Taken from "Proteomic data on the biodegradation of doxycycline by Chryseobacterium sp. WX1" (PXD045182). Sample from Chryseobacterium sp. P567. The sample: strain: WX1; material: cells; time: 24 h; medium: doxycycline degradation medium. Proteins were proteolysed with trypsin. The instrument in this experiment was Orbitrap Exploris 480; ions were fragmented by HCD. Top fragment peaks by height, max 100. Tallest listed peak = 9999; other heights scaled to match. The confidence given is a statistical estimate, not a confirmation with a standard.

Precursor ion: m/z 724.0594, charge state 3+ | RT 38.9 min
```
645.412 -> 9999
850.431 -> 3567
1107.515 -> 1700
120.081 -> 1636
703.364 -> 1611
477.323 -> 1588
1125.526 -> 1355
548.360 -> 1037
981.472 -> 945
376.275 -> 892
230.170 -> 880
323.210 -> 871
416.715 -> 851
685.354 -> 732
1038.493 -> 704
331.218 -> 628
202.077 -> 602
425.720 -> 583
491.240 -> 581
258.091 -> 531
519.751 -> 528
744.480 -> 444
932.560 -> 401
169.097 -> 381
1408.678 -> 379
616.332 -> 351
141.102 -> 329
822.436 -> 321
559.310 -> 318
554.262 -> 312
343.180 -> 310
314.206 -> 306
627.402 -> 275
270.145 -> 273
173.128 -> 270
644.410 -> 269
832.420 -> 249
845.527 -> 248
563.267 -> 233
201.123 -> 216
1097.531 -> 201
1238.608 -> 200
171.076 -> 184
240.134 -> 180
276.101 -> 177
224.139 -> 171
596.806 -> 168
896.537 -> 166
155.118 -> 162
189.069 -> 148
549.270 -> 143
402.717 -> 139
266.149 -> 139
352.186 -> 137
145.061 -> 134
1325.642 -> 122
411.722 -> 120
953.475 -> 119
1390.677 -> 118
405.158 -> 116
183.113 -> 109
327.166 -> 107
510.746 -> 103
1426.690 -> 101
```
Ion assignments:
m/z 376.275: y1 +K(tmt)
m/z 477.323: y2 +T
m/z 548.360: y3 +A
m/z 645.412: y4 +P
m/z 323.210: y4(2+)
m/z 744.480: y5 +V
m/z 845.527: y6 +T
m/z 932.560: y7 +S
m/z 331.218: b1 +(tmt)-T
m/z 559.310: b3 +PM
m/z 616.332: b4 +G
m/z 703.364: b5 +S
m/z 850.431: b6 +F
m/z 981.472: b7 +M
m/z 1038.493: b8 +G
m/z 1125.526: b9 +S
m/z 1238.608: b10 +L
m/z 1325.642: b11 +S
m/z 1426.690: b12 +T
m/z 627.402: y4-H2O
m/z 314.206: y4-H2O(2+)
m/z 685.354: b5-H2O
m/z 832.420: b6-H2O
m/z 1107.515: b9-H2O
m/z 1408.678: b12-H2O
m/z 822.436: a6
m/z 953.475: a7
m/z 1097.531: a9
m/z 141.102: int(PA-CO)
m/z 145.061: int(GS)
m/z 169.097: int(PA)
m/z 173.128: int(SL-CO)
m/z 183.113: int(SL-H2O)
m/z 189.069: int(MG)
m/z 201.123: int(SL)
m/z 258.091: int(MGS-H2O)
m/z 270.145: int(PAT)
m/z 276.101: int(MGS)
m/z 120.081: F immonium
m/z 230.170: whole tag
Possible identities:
  (tmt)-TPMGSFMGSLSTVPATK(tmt)	high
Theoretical neutral mass: 2169.1579 Da; Mass error: -0.7 ppm; Intensity explained: 84%